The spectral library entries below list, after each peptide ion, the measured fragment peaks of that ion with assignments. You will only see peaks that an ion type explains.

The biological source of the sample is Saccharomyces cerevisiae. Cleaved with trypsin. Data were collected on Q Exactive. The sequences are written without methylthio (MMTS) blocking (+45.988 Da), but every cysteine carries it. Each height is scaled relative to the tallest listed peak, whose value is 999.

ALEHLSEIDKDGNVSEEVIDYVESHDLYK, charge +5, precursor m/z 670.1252
mz:244.129 int:162 (int. DK), mz:251.102 int:341 (int. DY-CO), mz:259.091 int:256 (int. EE), mz:279.097 int:273 (int. DY), mz:310.174 int:202 (y2), mz:346.124 int:211 (int. SEE),
mz:392.179 int:246 (int. IDY), mz:451.229 int:322 (b4), mz:495.745 int:158 (y8(2+)), mz:520.275 int:198 (y4-H2O), mz:538.285 int:178 (y4), mz:564.312 int:449 (b5),
mz:577.278 int:389 (y9(2+)), mz:634.794 int:567 (y10(2+)), mz:651.344 int:234 (b6), mz:675.353 int:235 (y5), mz:691.333 int:664 (y11(2+)), mz:703.333 int:259 (b13-NH3(2+)),
mz:711.846 int:813 (b13(2+)), mz:740.873 int:258 (y12(2+)), mz:761.379 int:303 (b14(2+)), mz:762.375 int:959 (y6), mz:780.378 int:412 (b7), mz:796.383 int:204 (b15-NH3(2+)),
mz:805.381 int:252 (y13(2+)), mz:819.398 int:163 (b22(3+)), mz:860.906 int:160 (b16-NH3(2+)), mz:869.919 int:259 (y14(2+)), mz:873.407 int:191 (y7-H2O), mz:891.412 int:999 (y7),
mz:893.467 int:539 (b8), mz:933.934 int:277 (b17(2+)), mz:980.501 int:193 (a9), mz:990.487 int:700 (y8), mz:1008.500 int:534 (b9), mz:1153.544 int:353 (y9),
mz:1268.572 int:804 (y10), mz:1381.657 int:311 (y11)
Match probability: 0.99

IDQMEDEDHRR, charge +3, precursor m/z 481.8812
mz:101.071 int:255 (Q immonium), mz:102.055 int:244 (E immonium), mz:110.072 int:150 (H immonium), mz:175.119 int:938 (y1), mz:201.123 int:267 (a2), mz:229.118 int:308 (b2),
mz:234.643 int:749 (y3(2+)), mz:356.677 int:285 (y5(2+)), mz:468.280 int:450 (y3), mz:544.232 int:328 (y8(2+)), mz:599.751 int:632 (y9-NH3(2+)), mz:608.261 int:271 (y9(2+)),
mz:608.762 int:324 (y9(2+) iso1), mz:656.768 int:282 (y10-H2O(2+)), mz:657.266 int:315 (y10-NH3(2+)), mz:665.774 int:999 (y10(2+))
Match probability: 0.99

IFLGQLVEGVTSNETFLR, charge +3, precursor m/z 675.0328
mz:171.112 int:60 (int. LG), mz:175.119 int:328 (y1), mz:186.087 int:152 (int. GQ), mz:187.071 int:54 (int. EG), mz:201.123 int:106 (int. VT), mz:229.118 int:109 (int. VE),
mz:233.164 int:751 (a2), mz:240.134 int:68 (int. GVT-H2O), mz:258.144 int:55 (int. GVT), mz:261.159 int:599 (b2), mz:286.139 int:68 (int. VEG), mz:288.203 int:141 (y2),
mz:299.170 int:385 (int. LGQ), mz:374.242 int:110 (b3), mz:412.254 int:65 (int. LGQL), mz:435.270 int:183 (y3), mz:536.319 int:465 (y4), mz:542.294 int:60 (b5-NH3),
mz:559.323 int:226 (b5), mz:665.364 int:325 (y5), mz:672.404 int:286 (b6), mz:762.376 int:122 (y6-NH3), mz:771.476 int:66 (b7), mz:779.404 int:576 (y6),
mz:866.433 int:782 (y7), mz:950.459 int:159 (y8-NH3), mz:957.540 int:113 (b9), mz:967.481 int:999 (y8), mz:1123.579 int:232 (y10), mz:1252.612 int:348 (y11),
mz:1351.687 int:47 (y12)
Match probability: 0.99

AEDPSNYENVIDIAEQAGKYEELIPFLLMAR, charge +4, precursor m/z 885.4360
mz:243.134 int:12 (int. EL), mz:245.128 int:63 (int. PF), mz:265.117 int:41 (int. YE-CO), mz:275.102 int:19 (int. YE-H2O), mz:293.112 int:36 (int. YE), mz:316.111 int:30 (b3),
mz:358.213 int:42 (int. IPF), mz:377.195 int:32 (y3), mz:424.246 int:107 (y7(2+)), mz:471.298 int:13 (int. LIPF), mz:490.279 int:55 (y4), mz:591.240 int:12 (int. PSNYE),
mz:603.360 int:102 (y5), mz:614.241 int:12 (b6), mz:673.377 int:14 (int. PFLLMA), mz:750.434 int:91 (y6), mz:777.309 int:44 (b7), mz:830.459 int:13 (y7-NH3),
mz:847.482 int:999 (y7), mz:906.343 int:13 (b8), mz:960.561 int:47 (y8), mz:1020.381 int:14 (b9), mz:1073.655 int:14 (y9), mz:1119.474 int:71 (b10),
mz:1232.559 int:36 (b11), mz:1460.679 int:48 (b13)
Match probability: 0.90